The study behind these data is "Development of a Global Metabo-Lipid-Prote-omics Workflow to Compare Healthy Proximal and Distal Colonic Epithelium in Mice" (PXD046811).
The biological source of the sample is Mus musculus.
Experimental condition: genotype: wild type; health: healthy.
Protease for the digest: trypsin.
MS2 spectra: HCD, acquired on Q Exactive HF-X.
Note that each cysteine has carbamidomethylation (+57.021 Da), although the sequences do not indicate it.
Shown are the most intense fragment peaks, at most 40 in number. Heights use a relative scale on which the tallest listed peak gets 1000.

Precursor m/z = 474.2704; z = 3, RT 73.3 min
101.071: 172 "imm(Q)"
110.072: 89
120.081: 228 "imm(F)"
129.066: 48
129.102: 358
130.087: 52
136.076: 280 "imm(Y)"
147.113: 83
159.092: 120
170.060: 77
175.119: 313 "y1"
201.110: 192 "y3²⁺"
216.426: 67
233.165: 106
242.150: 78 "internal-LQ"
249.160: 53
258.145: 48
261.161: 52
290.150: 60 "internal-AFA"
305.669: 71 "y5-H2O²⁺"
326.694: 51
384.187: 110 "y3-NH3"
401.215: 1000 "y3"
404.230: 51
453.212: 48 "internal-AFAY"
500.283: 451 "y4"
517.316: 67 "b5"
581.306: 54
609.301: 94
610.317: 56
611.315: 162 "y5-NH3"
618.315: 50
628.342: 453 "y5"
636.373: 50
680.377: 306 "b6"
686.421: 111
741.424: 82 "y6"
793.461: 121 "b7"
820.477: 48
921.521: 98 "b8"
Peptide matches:
- VKAFAYLQVPER (prob. 0.98)
PTMs: none
Elemental formula: C67H105N17O17
Monoisotopic mass: 1419.7874 Da
Explained intensity: 71%